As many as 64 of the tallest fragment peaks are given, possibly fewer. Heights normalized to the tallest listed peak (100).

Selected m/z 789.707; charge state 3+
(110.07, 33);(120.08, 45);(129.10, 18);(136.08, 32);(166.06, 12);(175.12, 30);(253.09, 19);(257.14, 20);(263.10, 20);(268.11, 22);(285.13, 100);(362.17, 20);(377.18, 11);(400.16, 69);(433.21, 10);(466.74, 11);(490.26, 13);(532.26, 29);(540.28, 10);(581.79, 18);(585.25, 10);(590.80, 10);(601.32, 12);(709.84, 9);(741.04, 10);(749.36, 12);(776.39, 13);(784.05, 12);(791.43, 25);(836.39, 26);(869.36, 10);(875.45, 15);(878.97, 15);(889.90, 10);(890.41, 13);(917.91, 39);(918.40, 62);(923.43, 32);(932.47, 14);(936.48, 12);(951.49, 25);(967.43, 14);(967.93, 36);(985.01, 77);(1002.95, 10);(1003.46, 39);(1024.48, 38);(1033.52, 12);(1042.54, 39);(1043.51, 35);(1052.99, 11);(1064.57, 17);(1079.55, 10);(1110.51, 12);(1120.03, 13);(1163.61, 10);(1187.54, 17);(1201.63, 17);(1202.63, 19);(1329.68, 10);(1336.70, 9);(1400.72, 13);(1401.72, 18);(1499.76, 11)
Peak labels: 110.07 = imm(H), 120.08 = imm(F), 136.08 = imm(Y), 175.12 = y1, 377.18 = y3, 466.74 = b9²⁺, 490.26 = y4, 532.26 = b5, 540.28 = b10²⁺, 581.79 = b11-H2O²⁺, 590.80 = b11²⁺, 749.36 = y6, 776.39 = b7, 836.39 = y7, 875.45 = b8, 889.90 = b16²⁺, 890.41 = b16²⁺ iso1, 923.43 = y8, 932.47 = b9, 1024.48 = y9, 1043.51 = y18²⁺, 1079.55 = b10, 1187.54 = y10
Peptide call: SGHHLPFVGFTYTSSC[Carbamidomethyl]VLSDR
Confidence: very high
Close rivals: none
Modifications: carbamidomethylation on C16
Monoisotopic mass: 2366.1114 Da
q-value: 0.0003
Protein match: Serine/threonine-protein kinase MRCK alpha (CDC42BPA, Q5VT25)
Protein positions: 393-413
Taxon: Homo sapiens
Precursor neutral mass: 2366.099 Da

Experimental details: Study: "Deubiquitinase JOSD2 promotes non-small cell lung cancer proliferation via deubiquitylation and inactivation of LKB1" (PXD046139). organism=Homo sapiens. Sample details: material: cell lysate affinity pull-down. Digested with trypsin. Instrument used: Q Exactive Plus. Fragmentation used: HCD.